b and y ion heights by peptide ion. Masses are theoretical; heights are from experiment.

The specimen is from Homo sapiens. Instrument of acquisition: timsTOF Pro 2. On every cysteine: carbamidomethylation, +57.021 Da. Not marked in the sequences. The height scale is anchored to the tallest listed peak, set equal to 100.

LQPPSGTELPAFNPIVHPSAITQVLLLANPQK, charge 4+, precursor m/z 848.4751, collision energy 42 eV
* 339.203 <35> (b_3)
* 372.224 <47> (y_3)
* 486.267 <59> (y_4)
* 523.287 <26> (b_5)
* 557.304 <100> (y_5)
* 580.309 <35> (b_6)
* 669.411 <28> (y_12^2+)
* 670.388 <65> (y_6)
* 681.357 <33> (b_7)
* 783.472 <45> (y_7)
* 810.399 <20> (b_8)
* 865.502 <38> (y_16^2+)
* 896.556 <60> (y_8)
* 915.036 <35> (y_17^2+)
* 923.483 <31> (b_9)
* 948.504 <29> (b_18^2+)
* 995.625 <35> (y_9)
* 1020.104 <48> (y_19^2+)
* 1077.126 <42> (y_20^2+)
* 1084.081 <36> (b_21^2+)
* 1091.573 <5> (b_11)
* 1123.683 <32> (y_10)
* 1134.605 <55> (b_22^2+)
* 1150.660 <39> (y_21^2+)
* 1198.634 <44> (b_23^2+)
* 1234.705 <33> (y_23^2+)
* 1248.168 <22> (b_24^2+)

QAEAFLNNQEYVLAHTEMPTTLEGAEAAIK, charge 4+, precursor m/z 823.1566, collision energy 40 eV
* 400.183 <34> (b_4)
* 402.271 <52> (y_4)
* 531.314 <20> (y_5)
* 547.251 <37> (b_5)
* 600.827 <44> (y_12^2+)
* 602.351 <23> (y_6)
* 659.372 <100> (y_7)
* 774.378 <29> (b_7)
* 788.415 <32> (y_8)
* 849.922 <39> (y_16^2+)
* 864.921 <50> (b_15^2+)
* 901.499 <38> (y_9)
* 941.983 <47> (y_18^2+)
* 991.517 <27> (y_19^2+)
* 1002.547 <20> (y_10)
* 1073.048 <50> (y_20^2+)
* 1103.594 <24> (y_11)
* 1195.060 <55> (b_21^2+)
* 1200.647 <16> (y_12)
* 1251.602 <17> (b_22^2+)
* 1258.620 <32> (y_23^2+)
* 1308.585 <5> (b_11)
* 1372.184 <5> (y_25^2+)
* 1515.711 <5> (b_28^2+)

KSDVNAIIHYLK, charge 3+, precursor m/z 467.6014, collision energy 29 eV
* 260.197 <42> (y_2)
* 337.205 <32> (y_5^2+)
* 423.260 <66> (y_3)
* 430.230 <26> (b_4)
* 489.772 <44> (b_9^2+)
* 544.273 <39> (b_5)
* 560.319 <78> (y_4)
* 571.304 <26> (b_10^2+)
* 593.335 <23> (y_10^2+)
* 615.310 <39> (b_6)
* 636.851 <23> (y_11^2+)
* 673.403 <100> (y_5)
* 728.394 <13> (b_7)
* 786.487 <46> (y_6)
* 841.478 <20> (b_8)
* 857.524 <28> (y_7)
* 971.567 <12> (y_8)
* 1070.636 <7> (y_9)
* 1141.600 <12> (b_10)
* 1185.663 <12> (y_10)

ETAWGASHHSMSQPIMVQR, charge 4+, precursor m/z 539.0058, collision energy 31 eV
* 402.246 <50> (y_3)
* 533.286 <43> (y_4)
* 598.251 <100> (b_11^2+)
* 641.767 <90> (b_12^2+)
* 646.370 <59> (y_5)
* 743.423 <77> (y_6)
* 1064.454 <61> (b_10)

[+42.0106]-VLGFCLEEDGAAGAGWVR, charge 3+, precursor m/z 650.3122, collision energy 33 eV
* 460.267 <49> (y_3)
* 588.325 <50> (y_5)
* 609.281 <36> (y_12^2+)
* 787.421 <52> (y_8)
* 861.417 <61> (b_7)
* 904.425 <100> (y_17^2+)
* 1490.669 <6> (y_14)

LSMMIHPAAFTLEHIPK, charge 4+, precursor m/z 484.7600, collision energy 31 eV
* 244.166 <100> (y_2)
* 550.275 <42> (b_10^2+)
* 576.288 <6> (b_5)
* 623.351 <76> (y_5)
* 713.347 <27> (b_6)
* 736.435 <47> (y_6)
* 737.414 <44> (y_13^2+)
* 868.455 <6> (y_15^2+)
* 984.551 <42> (y_8)
* 1055.588 <63> (y_9)
* 1223.678 <38> (y_11)

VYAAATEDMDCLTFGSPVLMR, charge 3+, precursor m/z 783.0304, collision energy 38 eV
* 334.176 <44> (b_3)
* 405.213 <84> (b_4)
* 476.250 <59> (b_5)
* 615.365 <42> (y_5)
* 702.397 <54> (y_6)
* 706.341 <34> (b_7)
* 759.418 <53> (y_7)
* 906.487 <82> (y_8)
* 971.939 <95> (y_17^2+)
* 1007.534 <100> (y_9)
* 1120.618 <47> (y_10)

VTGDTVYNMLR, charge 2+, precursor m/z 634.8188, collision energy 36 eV
* 288.203 <17> (y_2)
* 373.172 <3> (b_4)
* 419.243 <24> (y_3)
* 474.219 <23> (b_5)
* 533.286 <7> (y_4)
* 573.288 <15> (b_6)
* 696.350 <100> (y_5)
* 795.418 <34> (y_6)
* 896.466 <43> (y_7)
* 1011.493 <9> (y_8)
* 1068.514 <44> (y_9)
* 1169.562 <15> (y_10)

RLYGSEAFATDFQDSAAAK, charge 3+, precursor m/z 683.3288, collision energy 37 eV
* 289.187 <10> (y_3)
* 360.224 <11> (y_4)
* 389.198 <11> (b_7^2+)
* 447.256 <16> (y_5)
* 490.277 <13> (b_4)
* 548.775 <22> (b_10^2+)
* 562.283 <35> (y_6)
* 577.309 <8> (b_5)
* 679.822 <15> (b_12^2+)
* 690.342 <31> (y_7)
* 706.352 <31> (b_6)
* 743.852 <12> (b_13^2+)
* 777.389 <100> (b_7)
* 808.365 <10> (y_16^2+)
* 837.410 <30> (y_8)
* 880.400 <17> (b_16^2+)
* 924.457 <25> (b_8)
* 952.437 <18> (y_9)
* 995.495 <7> (b_9)
* 1053.485 <19> (y_10)
* 1096.542 <11> (b_10)
* 1124.522 <7> (y_11)
* 1211.569 <11> (b_11)
* 1271.590 <9> (y_12)
* 1358.638 <9> (b_12)

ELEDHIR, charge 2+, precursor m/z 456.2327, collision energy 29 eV
* 288.203 <72> (y_2)
* 425.262 <25> (y_3)
* 540.289 <35> (y_4)
* 624.262 <29> (b_5)
* 669.331 <100> (y_5)
* 737.346 <31> (b_6)
* 782.416 <23> (y_6)

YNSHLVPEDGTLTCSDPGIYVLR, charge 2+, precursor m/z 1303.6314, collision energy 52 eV
* 365.146 <37> (b_3)
* 502.204 <38> (b_4)
* 615.289 <59> (b_5)
* 663.419 <45> (y_5)
* 714.357 <100> (b_6)
* 817.493 <85> (y_7)
* 932.520 <31> (y_8)
* 1055.479 <76> (b_9)
* 1213.548 <63> (b_11)